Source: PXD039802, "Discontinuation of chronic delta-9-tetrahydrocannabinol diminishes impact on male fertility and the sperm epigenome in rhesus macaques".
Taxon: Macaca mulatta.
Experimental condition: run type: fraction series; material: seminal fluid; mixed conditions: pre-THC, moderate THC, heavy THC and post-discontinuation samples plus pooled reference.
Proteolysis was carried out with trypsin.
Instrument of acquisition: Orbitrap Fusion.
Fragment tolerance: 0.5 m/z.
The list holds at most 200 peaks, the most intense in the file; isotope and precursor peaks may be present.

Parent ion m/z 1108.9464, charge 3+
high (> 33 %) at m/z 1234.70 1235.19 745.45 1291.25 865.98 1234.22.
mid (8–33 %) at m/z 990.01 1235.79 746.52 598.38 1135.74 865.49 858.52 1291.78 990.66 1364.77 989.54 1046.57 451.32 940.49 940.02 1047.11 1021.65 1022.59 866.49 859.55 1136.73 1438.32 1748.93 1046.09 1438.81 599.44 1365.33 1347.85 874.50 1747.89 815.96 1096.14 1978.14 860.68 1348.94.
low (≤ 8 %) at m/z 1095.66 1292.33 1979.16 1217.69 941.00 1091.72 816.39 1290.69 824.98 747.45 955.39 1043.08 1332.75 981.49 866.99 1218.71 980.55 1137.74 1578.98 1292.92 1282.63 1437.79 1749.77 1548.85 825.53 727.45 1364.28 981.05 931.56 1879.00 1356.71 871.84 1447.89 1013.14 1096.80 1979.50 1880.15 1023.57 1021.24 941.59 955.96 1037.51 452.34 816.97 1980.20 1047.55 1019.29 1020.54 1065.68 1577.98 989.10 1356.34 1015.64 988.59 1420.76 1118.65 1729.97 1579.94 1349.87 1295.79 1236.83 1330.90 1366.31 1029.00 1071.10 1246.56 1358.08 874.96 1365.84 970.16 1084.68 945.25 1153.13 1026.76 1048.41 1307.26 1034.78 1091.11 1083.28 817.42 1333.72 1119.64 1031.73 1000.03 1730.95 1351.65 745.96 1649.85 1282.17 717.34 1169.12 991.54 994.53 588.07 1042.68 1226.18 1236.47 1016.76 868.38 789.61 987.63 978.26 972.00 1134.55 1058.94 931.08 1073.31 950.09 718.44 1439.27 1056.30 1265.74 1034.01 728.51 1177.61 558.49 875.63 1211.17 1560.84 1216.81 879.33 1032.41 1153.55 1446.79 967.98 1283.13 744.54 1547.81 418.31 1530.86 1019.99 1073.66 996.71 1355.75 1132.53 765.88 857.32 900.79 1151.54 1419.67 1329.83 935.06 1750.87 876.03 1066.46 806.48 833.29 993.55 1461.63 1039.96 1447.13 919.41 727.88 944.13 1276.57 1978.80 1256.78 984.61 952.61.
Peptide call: (+304.21)-ITDLIEDLDSQTVMVLVNYIFFK(+304.21)
Est. probability: 99%
Modifications: a TMTpro tag on the N-terminus and a TMTpro tag on K23
Chemical formula: C142[13C]14H248N28[15N]4O44S
Calculated monoisotopic mass: 3323.8224 Da
Precursor mass error: -1.5 ppm
Bonds covered: 12 of 22
Fragment ions:
1234.70 y7
745.45 y3
1234.22 b19(2+)
990.01 b15(2+)
598.38 y2
1135.74 y6
865.49 b13-H2O(2+)
858.52 y4
451.32 y1
940.02 b14(2+)
1021.65 y5
859.55 y4 isotope
1136.73 y6 isotope
1748.93 b13 isotope
599.44 y2 isotope
1347.85 y8
874.50 b13(2+)
1747.89 b13
815.96 b12-H2O(2+)
1978.14 b15
1348.94 y8 isotope
1095.66 b17(2+)
1290.69 b20(2+)
824.98 b12(2+)
1332.75 b9
1437.79 b22(2+)
727.45 y3-H2O
1364.28 b21(2+)
1879.00 b14
1880.15 b14 isotope
452.34 y1 isotope
1577.98 y10
1118.65 y6-NH3
1333.72 b9 isotope
1119.64 y6-NH3 isotope